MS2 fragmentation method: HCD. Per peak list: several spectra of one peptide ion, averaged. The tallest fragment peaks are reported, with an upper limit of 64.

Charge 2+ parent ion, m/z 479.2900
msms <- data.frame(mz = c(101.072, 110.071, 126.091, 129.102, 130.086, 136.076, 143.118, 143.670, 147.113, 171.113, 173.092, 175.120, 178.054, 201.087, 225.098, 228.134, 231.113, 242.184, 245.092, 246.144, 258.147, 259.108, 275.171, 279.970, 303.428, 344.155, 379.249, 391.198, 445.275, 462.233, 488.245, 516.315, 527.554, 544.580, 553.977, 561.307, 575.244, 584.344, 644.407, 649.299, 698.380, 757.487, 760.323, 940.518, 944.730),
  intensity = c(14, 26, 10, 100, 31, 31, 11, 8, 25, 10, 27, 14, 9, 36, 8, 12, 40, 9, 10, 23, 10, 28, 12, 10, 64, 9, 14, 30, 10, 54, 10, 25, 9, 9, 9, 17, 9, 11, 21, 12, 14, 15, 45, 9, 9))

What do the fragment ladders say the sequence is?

The precursor m/z of 479.2900 at charge 2+ translates to a neutral mass of 956.565 Da.

The y series is read from the C-terminus and starts from water plus a proton (19.018):
y1 147.113: +128.095 = K
y2 275.171: +128.058 = Q
y4 445.275: +170.104 = possibly A + V, or G + L/I
y5 516.315: +71.040 = A
y6 644.407: +128.092 = K
y7 757.487: +113.080 = L/I
Step from the final y ion to the whole peptide (MH+): 200.09 = possibly A + E

b series, N-terminal residue first, counted from a proton (1.007):
b2 201.087: +200.080 = possibly A + E, or C + P
b 584.344: +383.257 = an unresolved gap
Between the last b ion and the whole peptide (MH+ - H2O): 355.22 = an unresolved gap

Joining the ladders at b 584.344 and y 445.275: 71.04 = A
Joining the ladders at b 584.344 and y 275.171: 99.06 = V

Partial sequence: (200.080 Da)LKAAVQK. L = Leu or Ile.

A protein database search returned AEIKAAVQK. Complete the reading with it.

The gap of 200.080 is AE, calculated 200.080.
The whole peptide comes to 956.565 Da, against 956.565 measured.

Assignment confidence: confident, 99%
Explained peaks: 101.072 is imm(Q); 129.102 is y1-H2O; 130.086 is y1-NH3; 147.113 is y1; 173.092 is a2; 201.087 is b2; 258.147 is y2-NH3; 275.171 is y2; 379.249 is y7++; 445.275 is y4; 516.315 is y5; 584.344 is b6; 644.407 is y6; 757.487 is y7